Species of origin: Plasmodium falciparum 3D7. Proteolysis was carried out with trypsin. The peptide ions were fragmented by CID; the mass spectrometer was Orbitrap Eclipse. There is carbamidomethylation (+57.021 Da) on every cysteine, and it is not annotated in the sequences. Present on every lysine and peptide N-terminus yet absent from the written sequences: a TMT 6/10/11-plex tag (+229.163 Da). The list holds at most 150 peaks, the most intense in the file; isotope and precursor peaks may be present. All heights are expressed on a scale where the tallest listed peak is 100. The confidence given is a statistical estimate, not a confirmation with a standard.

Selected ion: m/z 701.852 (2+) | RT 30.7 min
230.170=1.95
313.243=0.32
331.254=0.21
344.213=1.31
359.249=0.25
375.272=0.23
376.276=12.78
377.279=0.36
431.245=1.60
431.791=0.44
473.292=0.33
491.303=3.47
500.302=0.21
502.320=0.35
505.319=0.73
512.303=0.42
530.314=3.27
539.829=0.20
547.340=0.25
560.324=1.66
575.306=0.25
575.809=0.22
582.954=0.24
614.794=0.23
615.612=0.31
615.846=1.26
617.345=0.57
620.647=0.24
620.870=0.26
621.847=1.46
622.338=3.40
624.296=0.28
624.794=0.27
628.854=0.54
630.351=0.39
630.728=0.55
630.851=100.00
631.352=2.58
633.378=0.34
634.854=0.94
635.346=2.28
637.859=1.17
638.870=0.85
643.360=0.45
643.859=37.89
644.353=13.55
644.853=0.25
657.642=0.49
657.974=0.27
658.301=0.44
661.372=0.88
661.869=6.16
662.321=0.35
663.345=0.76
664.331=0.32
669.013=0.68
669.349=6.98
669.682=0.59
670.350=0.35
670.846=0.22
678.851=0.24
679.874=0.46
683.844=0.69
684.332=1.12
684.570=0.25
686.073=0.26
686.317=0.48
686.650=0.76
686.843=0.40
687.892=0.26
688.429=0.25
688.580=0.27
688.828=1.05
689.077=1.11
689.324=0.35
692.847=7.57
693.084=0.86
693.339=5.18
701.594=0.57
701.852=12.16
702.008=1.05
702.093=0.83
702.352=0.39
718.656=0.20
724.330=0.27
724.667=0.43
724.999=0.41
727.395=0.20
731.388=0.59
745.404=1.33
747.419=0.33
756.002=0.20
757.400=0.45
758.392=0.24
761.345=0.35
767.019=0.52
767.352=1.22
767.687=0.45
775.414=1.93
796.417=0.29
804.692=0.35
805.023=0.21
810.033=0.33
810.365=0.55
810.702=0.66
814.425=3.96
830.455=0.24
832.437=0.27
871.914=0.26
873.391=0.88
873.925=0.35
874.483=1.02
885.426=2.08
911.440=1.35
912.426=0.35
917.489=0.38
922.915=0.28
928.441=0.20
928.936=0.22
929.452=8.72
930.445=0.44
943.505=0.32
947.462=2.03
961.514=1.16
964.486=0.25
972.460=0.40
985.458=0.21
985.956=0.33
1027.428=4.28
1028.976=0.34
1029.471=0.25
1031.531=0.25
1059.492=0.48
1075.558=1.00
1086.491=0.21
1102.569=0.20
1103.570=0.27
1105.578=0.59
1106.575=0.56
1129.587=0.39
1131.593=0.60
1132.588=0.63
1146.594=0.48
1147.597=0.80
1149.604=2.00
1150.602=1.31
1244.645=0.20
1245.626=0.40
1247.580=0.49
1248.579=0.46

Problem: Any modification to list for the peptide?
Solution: Yes, it carries phosphorylation on S6.

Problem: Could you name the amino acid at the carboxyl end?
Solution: That is lysine (K).

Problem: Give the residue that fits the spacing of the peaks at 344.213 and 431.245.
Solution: Delta = 87.032; match: serine (S) (residue mass 87.032).

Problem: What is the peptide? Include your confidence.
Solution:
- NSVNTS(+79.97)DK [high, 98%]

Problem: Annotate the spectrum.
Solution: 230.170 cleaved tag; 344.213 b1; 359.249 y1-NH3; 376.276 y1; 377.279 y1 M+1; 431.245 b2; 473.292 y2-H2O; 491.303 y2; 502.320 a3; 512.303 b3-H2O; 530.314 b3; 560.324 y3-H3PO4; 644.353 b4; 658.301 y3; 661.372 y4-H3PO4; 692.847 parent-H2O++; 693.339 parent-NH3++; 701.852 parent++; 702.352 parent++ M+1; 727.395 b5-H2O; 745.404 b5; 775.414 y5-H3PO4; 814.425 b6-H3PO4; 873.391 y5; 874.483 y6-H3PO4; 929.452 b7-H3PO4; 961.514 y7-H3PO4; 972.460 y6; 1027.428 b7; 1059.492 y7

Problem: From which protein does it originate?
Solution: Erythrocyte membrane protein pfemp3 (PF3D7_1133200, Q8II32), residues 562 to 569.

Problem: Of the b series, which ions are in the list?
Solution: b1, b2, b3, b4, b5 and b7.

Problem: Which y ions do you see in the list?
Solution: y1, y2, y3, y5, y6 and y7.

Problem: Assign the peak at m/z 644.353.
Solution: m/z 644.353, ion b4, the first 4 residues (NSVN), charge 1+.